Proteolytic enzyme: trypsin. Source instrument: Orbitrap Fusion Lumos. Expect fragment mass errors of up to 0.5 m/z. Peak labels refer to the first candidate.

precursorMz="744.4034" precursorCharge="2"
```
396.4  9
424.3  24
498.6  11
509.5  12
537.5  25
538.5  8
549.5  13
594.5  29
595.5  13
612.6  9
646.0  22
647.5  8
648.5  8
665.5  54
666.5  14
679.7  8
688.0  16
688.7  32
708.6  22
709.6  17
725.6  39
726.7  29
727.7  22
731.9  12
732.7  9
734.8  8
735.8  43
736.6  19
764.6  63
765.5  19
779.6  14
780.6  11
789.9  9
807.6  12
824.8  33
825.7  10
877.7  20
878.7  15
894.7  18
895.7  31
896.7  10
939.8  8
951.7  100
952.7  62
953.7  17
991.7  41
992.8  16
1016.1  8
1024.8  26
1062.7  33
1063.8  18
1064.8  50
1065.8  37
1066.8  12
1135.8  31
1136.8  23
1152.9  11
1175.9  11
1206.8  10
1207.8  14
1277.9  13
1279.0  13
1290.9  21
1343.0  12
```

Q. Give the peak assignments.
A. a(5)+ = 396.4; b(5)+ = 424.3; a(6)+ = 509.5; b(6)+ = 537.5; b(6)+ isotope = 538.5; y(5)+ = 549.5; b(7)+ = 594.5; b(7)+ isotope = 595.5; y(14)++ = 688.0; precursor-H2O++ = 735.8; y(7)+ = 779.6; y(8)+ = 894.7; b(10)+ = 939.8; y(9)+ = 951.7; y(9)+ isotope = 952.7; y(10)+ = 1064.8; y(10)+ isotope = 1065.8; y(11)+ = 1135.8; y(11)+ isotope = 1136.8; y(12)+ = 1206.8; y(13)+ = 1277.9

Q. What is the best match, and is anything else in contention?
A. LPAAAIGDMVMATVK [99%]

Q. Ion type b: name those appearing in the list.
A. b5, b6, b7 and b10.